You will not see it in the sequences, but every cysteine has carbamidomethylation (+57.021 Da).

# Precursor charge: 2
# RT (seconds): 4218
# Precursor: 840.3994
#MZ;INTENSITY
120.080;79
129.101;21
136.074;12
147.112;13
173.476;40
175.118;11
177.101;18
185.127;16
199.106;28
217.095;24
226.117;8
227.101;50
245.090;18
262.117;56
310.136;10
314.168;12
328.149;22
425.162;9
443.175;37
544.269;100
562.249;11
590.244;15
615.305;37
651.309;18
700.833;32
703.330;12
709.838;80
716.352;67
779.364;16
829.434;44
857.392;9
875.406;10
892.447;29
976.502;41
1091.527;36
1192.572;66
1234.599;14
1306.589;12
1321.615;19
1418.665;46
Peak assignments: y1 +K (147.112); y5 (544.269); y6 +A (615.305); y7 +T (716.352); y8 +L (829.434); y9 +F (976.502); y10 +D (1091.527); y11 +T (1192.572); y12 +E (1321.615); y13 +P (1418.665); y13++ (709.838); b2 +FN (262.117); y1-H2O (129.101); y13-H2O++ (700.833); b2-NH3 (245.090); int PE-CO (199.106); int PE (227.101); int PET-H2O (310.136); int PET (328.149); int PETD (443.175); int PETDF (590.244); immonium F (120.080)
Best match: FNPETDFLTAPNGEK, probability 0.99
Theoretical neutral mass: 1678.7839 Da | Error: +0.2 ppm | Observed mass: 1678.784 Da | Residues whose order the peaks leave open: F1-N2, P11-E14

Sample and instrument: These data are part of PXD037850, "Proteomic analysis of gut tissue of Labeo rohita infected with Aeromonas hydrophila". Source species: Labeo rohita. Sample details: material: intestine tissue; treatment: vehicle (PBS injection); time: 48 hours post infection. The protease used was trypsin. Instrument: Orbitrap Fusion (fragmentation by HCD).